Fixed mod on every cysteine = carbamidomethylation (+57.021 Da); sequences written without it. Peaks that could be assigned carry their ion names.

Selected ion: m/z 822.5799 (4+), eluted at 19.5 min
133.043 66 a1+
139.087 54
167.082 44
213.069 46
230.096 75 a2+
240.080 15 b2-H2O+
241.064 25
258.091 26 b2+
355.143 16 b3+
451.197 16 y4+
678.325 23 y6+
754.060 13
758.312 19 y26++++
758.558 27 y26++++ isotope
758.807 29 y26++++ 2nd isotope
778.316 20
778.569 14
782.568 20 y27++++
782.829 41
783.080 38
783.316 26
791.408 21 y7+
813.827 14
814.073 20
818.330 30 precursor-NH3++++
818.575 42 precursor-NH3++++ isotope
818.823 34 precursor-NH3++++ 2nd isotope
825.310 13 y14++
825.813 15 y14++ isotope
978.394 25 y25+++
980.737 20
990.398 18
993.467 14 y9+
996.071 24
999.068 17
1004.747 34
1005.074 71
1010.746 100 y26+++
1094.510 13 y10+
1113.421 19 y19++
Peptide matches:
  CPPGFTQHHTSCIDNNECTSDINLCGSK, carrying a calcium ion in place of two protons (+37.947 Da) at an undetermined site: 40%
Neutral mass: 3286.290 Da

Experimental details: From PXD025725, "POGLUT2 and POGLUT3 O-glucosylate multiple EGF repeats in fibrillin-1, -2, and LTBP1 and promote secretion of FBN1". The material is from Homo sapiens. The sample was digested using trypsin. The measurements used Q Exactive as the mass spectrometer and HCD for fragmentation.